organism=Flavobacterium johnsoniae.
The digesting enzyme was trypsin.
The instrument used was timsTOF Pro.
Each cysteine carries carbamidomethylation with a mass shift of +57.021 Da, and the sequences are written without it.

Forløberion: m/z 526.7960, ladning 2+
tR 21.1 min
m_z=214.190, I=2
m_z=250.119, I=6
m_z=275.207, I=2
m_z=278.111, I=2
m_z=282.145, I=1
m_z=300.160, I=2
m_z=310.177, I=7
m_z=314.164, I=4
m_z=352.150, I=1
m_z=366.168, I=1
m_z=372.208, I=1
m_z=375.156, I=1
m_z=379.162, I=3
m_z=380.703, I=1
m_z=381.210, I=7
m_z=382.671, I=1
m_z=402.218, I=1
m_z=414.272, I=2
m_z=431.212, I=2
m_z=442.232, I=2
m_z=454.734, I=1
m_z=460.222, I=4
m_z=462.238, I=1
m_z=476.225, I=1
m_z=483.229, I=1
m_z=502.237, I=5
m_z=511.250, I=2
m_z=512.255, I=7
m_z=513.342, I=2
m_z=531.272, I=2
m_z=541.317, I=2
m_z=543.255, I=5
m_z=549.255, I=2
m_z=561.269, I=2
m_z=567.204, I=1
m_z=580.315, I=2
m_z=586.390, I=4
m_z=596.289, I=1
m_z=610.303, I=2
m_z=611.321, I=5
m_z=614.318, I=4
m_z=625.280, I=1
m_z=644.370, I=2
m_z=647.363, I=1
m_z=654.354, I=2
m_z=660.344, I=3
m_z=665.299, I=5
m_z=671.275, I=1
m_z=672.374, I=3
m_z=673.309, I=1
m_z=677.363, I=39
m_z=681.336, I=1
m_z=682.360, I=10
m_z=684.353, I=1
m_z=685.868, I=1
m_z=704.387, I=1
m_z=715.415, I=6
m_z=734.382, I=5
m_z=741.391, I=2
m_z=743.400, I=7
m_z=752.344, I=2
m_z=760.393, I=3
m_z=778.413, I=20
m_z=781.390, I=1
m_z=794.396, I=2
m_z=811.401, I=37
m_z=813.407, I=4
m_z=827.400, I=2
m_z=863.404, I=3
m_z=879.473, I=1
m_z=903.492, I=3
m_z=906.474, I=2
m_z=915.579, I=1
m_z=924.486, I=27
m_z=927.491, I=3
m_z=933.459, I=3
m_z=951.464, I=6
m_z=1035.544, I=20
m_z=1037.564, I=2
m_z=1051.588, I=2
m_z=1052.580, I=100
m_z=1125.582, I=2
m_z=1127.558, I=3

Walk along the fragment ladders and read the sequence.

Given a precursor m/z of 526.7960 and a charge of 2+, the neutral mass equals 1051.577 Da.

y series (read from the C-terminus; start 19.018, water plus a proton):
y2 310.177: +291.159 = possibly K + Y (order not shown)
y3 381.210: +71.033 = A
y4 512.255: +131.045 = M
y5 611.321: +99.066 = V
y6 682.360: +71.039 = A
y7 811.401: +129.041 = E
y8 924.486: +113.085 = L/I
From the final y ion to the full peptide (MH+): 128.10 = K

Beginning at a proton (1.007), read the b ions from the N-terminus:
b(n) 672.374: +671.367 = a gap (residues unknown)
b(n) 743.400: +71.026 = A
b(n) 906.474: +163.074 = Y
Last b -> MH+ - H2O (whole peptide): 128.10 = K

The spectrum is assigned to KIEAVMAYK, calculated mass 1051.574 Da. Caveat: nothing in these steps tells L from I.

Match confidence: near certain
Marked peaks:
ion	m/z
a2	214.19
y2	310.18
b7++	372.21
y3	381.21
y4	512.26
y5	611.32
b6-H2O	654.35
b6	672.37
y6	682.36
a7	715.42
b7	743.40
y7	811.40
b8	906.47
y8	924.49
parent	1052.58